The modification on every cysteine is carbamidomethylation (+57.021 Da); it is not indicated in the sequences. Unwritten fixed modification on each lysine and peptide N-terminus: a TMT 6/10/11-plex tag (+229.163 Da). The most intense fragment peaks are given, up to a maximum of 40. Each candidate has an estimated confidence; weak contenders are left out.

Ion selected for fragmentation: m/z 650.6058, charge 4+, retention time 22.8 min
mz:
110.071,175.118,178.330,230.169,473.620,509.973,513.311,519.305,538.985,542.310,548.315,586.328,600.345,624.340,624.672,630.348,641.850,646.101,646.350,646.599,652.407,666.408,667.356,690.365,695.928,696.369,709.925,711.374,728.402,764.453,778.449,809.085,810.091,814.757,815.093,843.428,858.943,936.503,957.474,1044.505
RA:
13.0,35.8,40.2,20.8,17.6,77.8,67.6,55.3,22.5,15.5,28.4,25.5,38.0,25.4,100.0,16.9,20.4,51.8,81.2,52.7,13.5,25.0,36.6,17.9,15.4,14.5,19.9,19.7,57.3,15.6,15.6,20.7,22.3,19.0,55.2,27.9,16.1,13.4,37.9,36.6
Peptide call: EKKEESHSNDQSPQIR [99%]
Modified residues: only the fixed ones
Chemical formula: C101[13C]12H186N29[15N]3O37
Precursor error: -1.1 ppm
Explained intensity: 68%
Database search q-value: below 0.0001
Organism: Homo sapiens
Order not shown by the fragments: E1-E5, P13-I15
Ions assigned: 175.118 (y1); 513.311 (y4); 600.345 (y5); 728.402 (y6); 843.428 (y7); 957.474 (y8); 1044.505 (y9); 666.408 (b5^2); 709.925 (b6^2); 473.620 (b6^3); 778.449 (b7^2); 519.305 (b7^3); 548.315 (b8^3); 586.328 (b9^3); 936.503 (b10^2); 624.672 (b10^3); 667.356 (b11^3); 696.369 (b12^3); 711.374 (y6-17); 646.101 (prec-18^4); 646.350 (prec-17^4); 110.071 (H immonium); 230.169 (intact tag); 646.599 (prec-17^4 13C)

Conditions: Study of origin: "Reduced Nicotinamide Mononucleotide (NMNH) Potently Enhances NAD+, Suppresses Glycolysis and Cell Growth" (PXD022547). Biological source: Homo sapiens. Sample details: material: cultured cells. Digestion protease: trypsin. MS/MS on Orbitrap Fusion Lumos, fragmentation by HCD.